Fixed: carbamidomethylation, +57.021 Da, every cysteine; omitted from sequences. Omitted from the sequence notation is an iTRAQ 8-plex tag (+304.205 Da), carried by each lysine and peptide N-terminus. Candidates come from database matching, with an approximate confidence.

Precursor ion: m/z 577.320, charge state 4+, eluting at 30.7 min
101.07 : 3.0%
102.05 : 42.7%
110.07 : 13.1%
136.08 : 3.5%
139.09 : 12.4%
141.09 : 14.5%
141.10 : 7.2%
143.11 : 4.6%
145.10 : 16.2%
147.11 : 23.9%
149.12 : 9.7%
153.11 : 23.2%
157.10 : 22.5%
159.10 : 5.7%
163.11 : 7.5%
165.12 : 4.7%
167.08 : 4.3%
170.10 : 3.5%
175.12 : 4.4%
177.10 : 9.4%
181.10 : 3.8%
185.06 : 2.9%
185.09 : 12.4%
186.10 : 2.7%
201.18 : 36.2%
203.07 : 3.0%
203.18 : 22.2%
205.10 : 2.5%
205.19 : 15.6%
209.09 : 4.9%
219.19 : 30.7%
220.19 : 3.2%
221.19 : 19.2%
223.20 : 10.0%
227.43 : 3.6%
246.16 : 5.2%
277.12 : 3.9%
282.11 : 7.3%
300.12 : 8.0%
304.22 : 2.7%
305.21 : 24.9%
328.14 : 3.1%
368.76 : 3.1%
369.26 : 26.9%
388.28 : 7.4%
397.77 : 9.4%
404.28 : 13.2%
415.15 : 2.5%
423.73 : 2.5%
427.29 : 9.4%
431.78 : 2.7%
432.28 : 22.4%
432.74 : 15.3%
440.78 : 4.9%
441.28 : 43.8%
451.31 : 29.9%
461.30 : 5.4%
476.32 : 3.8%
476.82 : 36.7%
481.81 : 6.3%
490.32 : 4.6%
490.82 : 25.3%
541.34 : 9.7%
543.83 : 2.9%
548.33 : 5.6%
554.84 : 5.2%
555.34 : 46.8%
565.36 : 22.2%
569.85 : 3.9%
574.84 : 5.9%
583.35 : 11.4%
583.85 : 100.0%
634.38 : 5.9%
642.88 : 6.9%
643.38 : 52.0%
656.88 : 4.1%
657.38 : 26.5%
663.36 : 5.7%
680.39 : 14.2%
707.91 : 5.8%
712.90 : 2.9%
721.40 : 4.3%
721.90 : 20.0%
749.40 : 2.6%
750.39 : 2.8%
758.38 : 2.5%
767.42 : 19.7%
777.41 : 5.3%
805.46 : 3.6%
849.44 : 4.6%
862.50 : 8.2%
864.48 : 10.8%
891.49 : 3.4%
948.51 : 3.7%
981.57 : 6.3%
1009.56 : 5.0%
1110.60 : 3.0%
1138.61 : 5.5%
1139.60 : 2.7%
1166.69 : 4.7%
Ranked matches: {"KGSVEGFEPSDNK": "99%"}
Mods: only the fixed ones
Molecular formula: C80[13C]21H164N25[15N]3O32
Calculated mass: 2305.2682 Da
Protein match: Signal recognition particle 14 kDa protein (SRP14, A0A452DMB2)
Species: Capra hircus
Fragment assignments:
583.85,b6++
555.34,b5++
441.28,b3++
102.05,immonium E
451.31,y1
369.26,b1++
657.38,b7++
490.82,b4++
305.21,tag ion
432.28,b3-H2O++
565.36,y2
721.90,b8++
767.42,y4
432.74,y5++
680.39,y3
864.48,y5
397.77,b2++
481.81,b4-H2O++
574.84,b6-H2O++
663.36,y3-NH3
548.33,y2-NH3
1166.69,b6
712.90,b8-H2O++
750.39,y4-NH3
749.40,y4-H2O
423.73,y5-H2O++

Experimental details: Species: Capra hircus. Conditions of this sample: strain: Anhui white goat; material: ovary; itraq mix: prepubertal and pubertal ovaries. Proteins were cut into peptides with trypsin. Note that the instrument was Q Exactive HF.